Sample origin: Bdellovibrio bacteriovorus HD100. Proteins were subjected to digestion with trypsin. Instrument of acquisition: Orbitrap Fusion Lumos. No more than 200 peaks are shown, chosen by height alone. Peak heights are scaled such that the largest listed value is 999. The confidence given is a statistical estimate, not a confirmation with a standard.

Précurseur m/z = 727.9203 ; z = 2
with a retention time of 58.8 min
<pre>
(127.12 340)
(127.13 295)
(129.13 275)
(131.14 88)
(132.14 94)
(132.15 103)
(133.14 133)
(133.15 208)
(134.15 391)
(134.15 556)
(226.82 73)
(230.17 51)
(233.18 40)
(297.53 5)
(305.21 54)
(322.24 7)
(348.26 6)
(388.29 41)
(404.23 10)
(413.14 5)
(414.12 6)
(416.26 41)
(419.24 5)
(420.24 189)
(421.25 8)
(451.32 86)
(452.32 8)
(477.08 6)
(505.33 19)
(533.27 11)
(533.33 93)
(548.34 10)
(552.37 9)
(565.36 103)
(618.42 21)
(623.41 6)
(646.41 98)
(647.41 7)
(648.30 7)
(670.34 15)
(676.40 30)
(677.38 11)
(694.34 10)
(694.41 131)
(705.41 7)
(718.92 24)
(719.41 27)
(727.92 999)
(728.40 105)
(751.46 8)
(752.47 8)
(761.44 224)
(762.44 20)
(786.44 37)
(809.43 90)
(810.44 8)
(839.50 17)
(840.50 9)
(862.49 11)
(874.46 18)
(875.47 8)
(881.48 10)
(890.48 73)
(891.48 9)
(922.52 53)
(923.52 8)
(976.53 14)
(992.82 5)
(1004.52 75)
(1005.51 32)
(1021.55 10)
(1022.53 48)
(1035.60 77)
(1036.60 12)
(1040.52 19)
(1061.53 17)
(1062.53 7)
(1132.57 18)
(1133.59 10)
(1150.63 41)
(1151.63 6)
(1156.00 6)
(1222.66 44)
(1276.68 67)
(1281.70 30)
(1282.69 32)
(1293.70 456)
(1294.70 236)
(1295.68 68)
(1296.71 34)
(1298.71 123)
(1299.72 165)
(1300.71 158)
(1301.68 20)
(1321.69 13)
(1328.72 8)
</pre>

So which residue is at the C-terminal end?
It is lysine (K).

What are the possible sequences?
1) [TMTpro]-DLLDENK[TMTpro] - very strong, 99%

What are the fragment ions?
[(127.12, "tag reporter"), (127.13, "tag reporter"), (129.13, "tag reporter"), (131.14, "tag reporter"), (132.14, "tag reporter"), (132.15, "tag reporter"), (133.14, "tag reporter"), (133.15, "tag reporter"), (134.15, "tag reporter"), (134.15, "tag reporter"), (305.21, "cleaved tag"), (420.24, "b1"), (421.25, "b1 M+1"), (451.32, "y1"), (452.32, "y1 M+1"), (505.33, "a2"), (533.33, "b2"), (548.34, "y2-NH3"), (565.36, "y2"), (618.42, "a3"), (646.41, "b3"), (647.41, "b3 M+1"), (676.40, "y3-H2O"), (677.38, "y3-NH3"), (694.41, "y3"), (718.92, "p-H2O 2+"), (719.41, "p-NH3 2+"), (727.92, "p 2+"), (761.44, "b4"), (762.44, "b4 M+1"), (809.43, "y4"), (810.44, "y4 M+1"), (862.49, "a5"), (890.48, "b5"), (891.48, "b5 M+1"), (922.52, "y5"), (923.52, "y5 M+1"), (976.53, "a6"), (1004.52, "b6"), (1035.60, "y6"), (1036.60, "y6 M+1")]
Probable co-eluting peptide: [TMTpro]-SYDIAADIQR, 2+, precursor 728.39. Ions: y3 416.26, b3 670.34, y7 786.44, b7 1040.52